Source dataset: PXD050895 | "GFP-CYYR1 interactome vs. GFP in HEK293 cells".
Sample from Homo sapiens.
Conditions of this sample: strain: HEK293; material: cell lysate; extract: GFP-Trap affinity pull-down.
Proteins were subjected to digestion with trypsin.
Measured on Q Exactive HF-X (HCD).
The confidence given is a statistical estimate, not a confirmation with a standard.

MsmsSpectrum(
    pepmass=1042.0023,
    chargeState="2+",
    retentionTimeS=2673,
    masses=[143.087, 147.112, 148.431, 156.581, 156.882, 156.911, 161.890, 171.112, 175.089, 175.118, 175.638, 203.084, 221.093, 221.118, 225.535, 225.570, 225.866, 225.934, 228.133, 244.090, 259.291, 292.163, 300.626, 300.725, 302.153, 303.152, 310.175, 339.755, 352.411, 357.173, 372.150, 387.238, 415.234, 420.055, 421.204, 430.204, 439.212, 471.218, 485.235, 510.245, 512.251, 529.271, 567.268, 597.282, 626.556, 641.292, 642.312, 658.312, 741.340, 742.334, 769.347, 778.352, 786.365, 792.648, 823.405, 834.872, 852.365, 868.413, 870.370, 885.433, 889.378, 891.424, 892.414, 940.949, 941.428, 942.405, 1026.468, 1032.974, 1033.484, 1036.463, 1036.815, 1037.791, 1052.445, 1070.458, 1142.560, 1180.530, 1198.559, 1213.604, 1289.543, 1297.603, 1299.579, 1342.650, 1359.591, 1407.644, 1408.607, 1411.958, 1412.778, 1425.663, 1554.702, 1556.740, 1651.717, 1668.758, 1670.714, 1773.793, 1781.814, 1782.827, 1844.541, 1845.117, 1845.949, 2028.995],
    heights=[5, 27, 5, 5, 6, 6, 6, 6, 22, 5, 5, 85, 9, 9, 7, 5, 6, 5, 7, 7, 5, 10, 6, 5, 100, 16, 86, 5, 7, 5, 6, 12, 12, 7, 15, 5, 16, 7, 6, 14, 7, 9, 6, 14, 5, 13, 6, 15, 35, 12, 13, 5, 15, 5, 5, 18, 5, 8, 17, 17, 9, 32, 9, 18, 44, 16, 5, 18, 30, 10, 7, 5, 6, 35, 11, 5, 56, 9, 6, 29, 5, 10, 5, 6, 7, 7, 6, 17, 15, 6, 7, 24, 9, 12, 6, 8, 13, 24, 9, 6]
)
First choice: MAVLNEQVKEAEGSSAEYK 0.99
Elemental formula: C88H143N23O33S
Calculated monoisotopic mass: 2081.9939 Da
Precursor mass error: -1.9 ppm
Share of listed intensity explained: 75%
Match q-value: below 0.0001
Protein match: Nuclear autoantigenic sperm protein (NASP, P49321)
Protein positions: 618-636
Taxon: Homo sapiens
Precursor neutral mass: 2081.990 Da
Order not shown by the fragments: M1-A2, G13-S14
Peak assignments: y1 (147.112), internal-AV (171.112), a2 (175.089), b2 (203.084), internal-LN (228.133), internal-NE (244.090), y2-H2O (292.163), b3 (302.153), y2 (310.175), internal-LNE (357.173), internal-NEQ (372.150), a4 (387.238), b4 (415.234), y3-H2O (421.204), y3 (439.212), y9^2 (471.218), y4 (510.245), b5-NH3 (512.251), b5 (529.271), y5 (597.282), b6-NH3 (641.292), b6 (658.312), y7 (741.340), b7-NH3 (769.347), b15-H2O^2 (778.352), b7 (786.365), y15^2 (834.872), y8-H2O (852.365), b8-NH3 (868.413), y8 (870.370), b8 (885.433), y16^2 (891.424), y17^2 (940.949), y9 (941.428), parent-H2O^2 (1032.974), parent-NH3^2 (1033.484), y10-H2O (1052.445), y10 (1070.458), b10 (1142.560), y11-H2O (1180.530), y11 (1198.559), b11 (1213.604), y12 (1297.603), b12 (1342.650), y13-H2O (1407.644), y13 (1425.663), y14 (1554.702), b15-NH3 (1556.740), y15-NH3 (1651.717), y15 (1668.758), b17 (1773.793), y16 (1781.814), y16+i (1782.827)